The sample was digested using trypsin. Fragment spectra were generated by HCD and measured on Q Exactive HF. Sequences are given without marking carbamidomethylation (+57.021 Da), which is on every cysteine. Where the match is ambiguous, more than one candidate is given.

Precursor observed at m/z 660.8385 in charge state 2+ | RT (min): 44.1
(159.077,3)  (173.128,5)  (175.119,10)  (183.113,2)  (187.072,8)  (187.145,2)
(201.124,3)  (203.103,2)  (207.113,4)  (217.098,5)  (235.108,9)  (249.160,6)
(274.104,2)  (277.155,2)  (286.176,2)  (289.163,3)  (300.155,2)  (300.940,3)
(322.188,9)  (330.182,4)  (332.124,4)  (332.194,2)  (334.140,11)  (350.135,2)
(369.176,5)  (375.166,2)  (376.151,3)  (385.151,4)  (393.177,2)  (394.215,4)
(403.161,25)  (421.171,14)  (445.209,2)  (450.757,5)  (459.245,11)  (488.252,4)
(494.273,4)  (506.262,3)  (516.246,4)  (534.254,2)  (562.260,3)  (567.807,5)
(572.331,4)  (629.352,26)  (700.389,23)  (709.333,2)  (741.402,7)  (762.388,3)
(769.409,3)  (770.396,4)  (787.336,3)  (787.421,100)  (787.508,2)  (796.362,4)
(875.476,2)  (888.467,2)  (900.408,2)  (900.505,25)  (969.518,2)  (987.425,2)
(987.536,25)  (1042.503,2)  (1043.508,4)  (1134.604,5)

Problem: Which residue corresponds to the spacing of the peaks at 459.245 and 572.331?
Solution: Between the peaks lies a gap of 113.086, matching leucine or isoleucine (L/I), for which the residue mass is 113.084.

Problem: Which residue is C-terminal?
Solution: Arginine [R].

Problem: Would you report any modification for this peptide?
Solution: None.

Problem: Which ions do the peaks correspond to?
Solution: [(175.119, "y1 +R"), (322.188, "y2 +F"), (459.245, "y3 +H"), (572.331, "y4 +L"), (629.352, "y5 +G"), (700.389, "y6 +A"), (787.421, "y7 +S"), (394.215, "y7²⁺"), (900.505, "y8 +I"), (450.757, "y8²⁺"), (987.536, "y9 +S"), (494.273, "y9²⁺"), (1134.604, "y10 +F"), (567.807, "y10²⁺"), (187.072, "b2 +AD"), (334.140, "b3 +F"), (421.171, "b4 +S"), (534.254, "b5 +I"), (769.409, "y7-H2O"), (770.396, "y7-NH3"), (969.518, "y9-H2O"), (403.161, "b4-H2O"), (516.246, "b5-H2O"), (159.077, "a2"), (393.177, "a4"), (506.262, "a5"), (173.128, "SI-CO internal"), (183.113, "SI-H2O internal"), (201.124, "SI internal"), (207.113, "FS-CO internal"), (217.098, "FS-H2O internal"), (235.108, "FS internal"), (332.124, "DFS-H2O internal"), (350.135, "DFS internal")]

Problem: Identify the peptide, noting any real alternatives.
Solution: ADFSISAGLHFR, secure

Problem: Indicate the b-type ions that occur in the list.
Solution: b2, b3, b4 and b5.

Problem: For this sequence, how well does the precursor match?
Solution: The deviation from the calculated m/z of 660.8384 is +0.2 ppm.